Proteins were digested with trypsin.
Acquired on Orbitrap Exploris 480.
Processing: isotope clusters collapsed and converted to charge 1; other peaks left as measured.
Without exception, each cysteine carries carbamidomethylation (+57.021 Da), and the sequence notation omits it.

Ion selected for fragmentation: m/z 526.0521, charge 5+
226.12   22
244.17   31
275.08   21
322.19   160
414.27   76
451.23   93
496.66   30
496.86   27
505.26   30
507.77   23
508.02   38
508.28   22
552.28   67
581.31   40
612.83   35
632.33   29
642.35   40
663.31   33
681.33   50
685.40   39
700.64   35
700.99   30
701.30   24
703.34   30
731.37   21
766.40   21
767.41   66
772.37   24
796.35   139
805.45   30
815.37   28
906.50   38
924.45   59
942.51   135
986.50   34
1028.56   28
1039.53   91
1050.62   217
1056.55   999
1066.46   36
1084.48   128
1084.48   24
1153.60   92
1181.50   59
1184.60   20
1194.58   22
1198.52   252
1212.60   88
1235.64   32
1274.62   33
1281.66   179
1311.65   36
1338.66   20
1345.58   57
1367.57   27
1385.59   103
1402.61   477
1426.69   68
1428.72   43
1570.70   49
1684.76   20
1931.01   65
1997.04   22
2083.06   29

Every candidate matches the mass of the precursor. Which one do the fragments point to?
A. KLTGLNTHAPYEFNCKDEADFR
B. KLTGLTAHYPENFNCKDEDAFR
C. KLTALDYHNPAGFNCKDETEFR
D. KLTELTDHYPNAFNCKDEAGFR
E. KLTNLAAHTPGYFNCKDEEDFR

C, namely KLTALDYHNPAGFNCKDETEFR.

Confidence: very high
Peak labels: 1056.55 (b9), 1402.61 (y11), 1198.52 (y9), 1281.66 (b12), 322.19 (y2), 796.35 (y6), 942.51 (b8), 1084.48 (y8), 1385.59 (y11-NH3), 451.23 (y3), 1153.60 (b10), 1039.53 (b9-NH3), 414.27 (b4), 552.28 (y4), 1181.50 (y9-NH3), 924.45 (y7), 1345.58 (y10), 681.33 (y5), 1570.70 (y13), 1428.72 (b13), 1066.46 (y8-H2O), 700.64 (y17³⁺), 612.83 (b11²⁺), 663.31 (y5-H2O), 805.45 (b7), 632.33 (b12-H2O²⁺), 1028.56 (a9), 226.12 (y3²⁺), 275.08 (internal NC), 1684.76 (y14)